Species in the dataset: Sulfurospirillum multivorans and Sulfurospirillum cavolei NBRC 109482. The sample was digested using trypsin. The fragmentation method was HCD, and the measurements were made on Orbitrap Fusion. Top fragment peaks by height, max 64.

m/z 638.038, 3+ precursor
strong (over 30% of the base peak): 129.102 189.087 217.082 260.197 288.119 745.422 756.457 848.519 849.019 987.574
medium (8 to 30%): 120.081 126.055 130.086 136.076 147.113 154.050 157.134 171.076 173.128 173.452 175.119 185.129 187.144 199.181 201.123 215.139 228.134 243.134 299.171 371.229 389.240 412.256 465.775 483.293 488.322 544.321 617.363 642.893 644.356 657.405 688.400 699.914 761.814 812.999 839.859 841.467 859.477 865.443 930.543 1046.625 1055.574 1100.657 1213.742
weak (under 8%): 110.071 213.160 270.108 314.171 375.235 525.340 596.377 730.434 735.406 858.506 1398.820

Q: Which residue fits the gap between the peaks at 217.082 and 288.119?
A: The separation is 71.037, consistent with alanine (A) at residue mass 71.037.

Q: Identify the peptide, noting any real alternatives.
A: SEALLNALIKEELVEIK
Probability: 99%

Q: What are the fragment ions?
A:
147.113: y1 +K
260.197: y2 +I
389.240: y3 +E
730.434: y6 +ELV
859.477: y7 +E
987.574: y8 +K
1100.657: y9 +I
1213.742: y10 +L
642.893: y11++ +A
1398.820: y12 +N
699.914: y12++
756.457: y13++ +L
812.999: y14++ +L
848.519: y15++ +A
217.082: b2 +SE
288.119: b3 +A
129.102: y1-H2O
130.086: y1-NH3
371.229: y3-H2O
841.467: y7-H2O
270.108: b3-H2O
189.087: a2
157.134: internal AL-CO
185.129: internal AL
213.160: internal LV
215.139: internal EL-CO
228.134: internal LN
243.134: internal EL
299.171: internal LNA
314.171: internal EAL
412.256: internal ALLN
849.019: y15++ isotope

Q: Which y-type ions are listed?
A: y1, y2, y3, y6, y7, y8, y9, y10, y11, y12, y13, y14 and y15.